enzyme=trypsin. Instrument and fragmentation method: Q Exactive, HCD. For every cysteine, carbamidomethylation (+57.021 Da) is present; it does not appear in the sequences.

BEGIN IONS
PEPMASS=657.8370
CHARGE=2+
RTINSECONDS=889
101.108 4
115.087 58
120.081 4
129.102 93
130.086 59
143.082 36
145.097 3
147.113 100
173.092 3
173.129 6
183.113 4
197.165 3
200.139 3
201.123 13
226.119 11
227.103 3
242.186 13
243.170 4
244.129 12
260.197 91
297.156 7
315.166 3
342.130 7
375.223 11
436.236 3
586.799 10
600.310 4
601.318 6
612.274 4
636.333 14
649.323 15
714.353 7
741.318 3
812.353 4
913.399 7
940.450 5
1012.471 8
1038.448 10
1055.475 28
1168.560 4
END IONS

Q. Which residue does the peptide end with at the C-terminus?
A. Residue: lysine (K).

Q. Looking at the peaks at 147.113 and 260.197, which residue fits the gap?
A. The gap equals 113.084 and corresponds to leucine or isoleucine (L/I), which has a residue mass of 113.084.

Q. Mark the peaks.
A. 147.113 y1 +K, 260.197 y2 +L, 375.223 y3 +D, 601.318 y5 +PE, 436.236 y7^2 +RN, 586.799 y10^2 +TAE, 143.082 b1 +[+43.0058]-V, 244.129 b2 +T, 315.166 b3 +A, 600.310 b5 +ER, 714.353 b6 +N, 940.450 b8 +PE, 1055.475 b9 +D, 1168.560 b10 +L, 129.102 y1-18, 130.086 y1-17, 242.186 y2-18, 243.170 y2-17, 226.119 b2-18, 297.156 b3-18, 1038.448 b9-17, 115.087 a1, 649.323 precursor-17^2, 145.097 int(TA-28), 173.092 int(TA), 227.103 int(PE), 342.130 int(PED), 101.108 imm K

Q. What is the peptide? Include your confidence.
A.
#1 [+43.0058]-VTAERNPEDLK (0.90)

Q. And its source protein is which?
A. Glyceraldehyde-3-phosphate dehydrogenase (gap, A0ABR9Z431), residues 74 to 84; number of other genes with the same peptide: 1.

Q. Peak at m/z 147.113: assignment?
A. m/z 147.113 is labelled y1, which refers to the last residue (K), charge 1+.